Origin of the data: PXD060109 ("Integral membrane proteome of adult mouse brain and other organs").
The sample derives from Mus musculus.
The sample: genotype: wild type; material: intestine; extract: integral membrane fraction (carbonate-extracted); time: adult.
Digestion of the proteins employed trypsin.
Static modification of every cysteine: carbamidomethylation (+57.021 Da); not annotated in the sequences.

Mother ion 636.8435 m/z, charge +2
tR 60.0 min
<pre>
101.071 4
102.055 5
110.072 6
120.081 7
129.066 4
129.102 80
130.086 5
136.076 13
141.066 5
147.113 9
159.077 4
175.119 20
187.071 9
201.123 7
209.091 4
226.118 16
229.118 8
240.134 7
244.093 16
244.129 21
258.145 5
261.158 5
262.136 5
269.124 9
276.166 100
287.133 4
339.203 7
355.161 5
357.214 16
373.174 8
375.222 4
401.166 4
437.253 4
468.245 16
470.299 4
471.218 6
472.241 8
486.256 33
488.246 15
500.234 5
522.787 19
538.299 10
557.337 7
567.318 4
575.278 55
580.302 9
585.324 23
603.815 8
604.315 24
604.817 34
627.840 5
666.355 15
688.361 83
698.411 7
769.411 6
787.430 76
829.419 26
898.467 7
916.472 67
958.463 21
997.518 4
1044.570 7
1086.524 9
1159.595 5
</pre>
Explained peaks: y2 (276.166), y6 (688.361), y7 (787.430), y8 (916.472), y5 (575.278), b4 (486.256), b5 (585.324), int(DK) (244.129), y1 (175.119), y9(2+) (522.787), b3 (357.214), b4-18 (468.245), y4 (488.246), y10(2+) (580.302), int(DKEV) (472.241), int(DKE) (373.174), b2 (229.118), y9 (1044.570), a2 (201.123), b6 (698.411), b3-18 (339.203), y8-18 (898.467), int(KE-18) (240.134), y4-17 (471.218), int(DKE-18) (355.161), y10 (1159.595), imm(E) (102.055), parent-18(2+) (627.840), int(KE) (258.145), b5-18 (567.318), int(KEVI) (470.299), int(SPDT) (401.166), b9 (997.518)
Peptide: IDKEVISPDTR
Confidence: very strong, 99%
Modifications: none
Calculated monoisotopic mass: 1271.6721 Da
Error: +0.2 ppm
Protein: NADH-cytochrome b5 reductase 3 (Cyb5r3, Q9DCN2)
Protein positions: 48-58
Peptide ends: one end was not made by the enzyme